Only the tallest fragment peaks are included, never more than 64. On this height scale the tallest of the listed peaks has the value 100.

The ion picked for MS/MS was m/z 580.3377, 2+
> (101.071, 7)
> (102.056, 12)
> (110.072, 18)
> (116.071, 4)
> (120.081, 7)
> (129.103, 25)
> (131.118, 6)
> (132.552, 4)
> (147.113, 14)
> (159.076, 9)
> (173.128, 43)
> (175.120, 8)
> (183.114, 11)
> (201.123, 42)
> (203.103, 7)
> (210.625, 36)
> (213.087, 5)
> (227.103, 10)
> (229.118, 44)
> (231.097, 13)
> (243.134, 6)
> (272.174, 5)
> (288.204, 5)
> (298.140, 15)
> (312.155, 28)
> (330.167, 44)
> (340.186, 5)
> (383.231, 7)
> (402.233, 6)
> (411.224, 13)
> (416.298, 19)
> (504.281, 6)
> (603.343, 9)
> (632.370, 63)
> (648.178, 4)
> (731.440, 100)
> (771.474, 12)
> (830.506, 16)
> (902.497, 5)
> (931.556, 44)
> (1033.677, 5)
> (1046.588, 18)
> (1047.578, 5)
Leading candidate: IDTVVSELRK - 99%
PTMs: none | Molecular formula: C50H90N14O17 | Monoisotopic mass: 1158.6608 Da | Intensity explained: 64% | Cleavages seen: 7 of 9 | From protein: 3-phosphoshikimate 1-carboxyvinyltransferase (aroA, P20691) | Protein's organism: Bacillus subtilis | Neutral mass: 1158.661 Da
Peak labels: y1 (147.113), y3 (416.298), y5 (632.370), y6 (731.440), y7 (830.506), y8 (931.556), y9 (1046.588), b2 (229.118), b3 (330.167), y1-H2O (129.103), b3-H2O (312.155), b4-H2O (411.224), a2 (201.123), int EL (243.134), immonium E (102.056)

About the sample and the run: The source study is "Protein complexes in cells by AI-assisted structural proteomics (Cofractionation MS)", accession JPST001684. Species of origin: Bacillus subtilis subsp. subtilis str. 168. Sample details: strain: 168. Digest: trypsin. Source instrument: Q Exactive.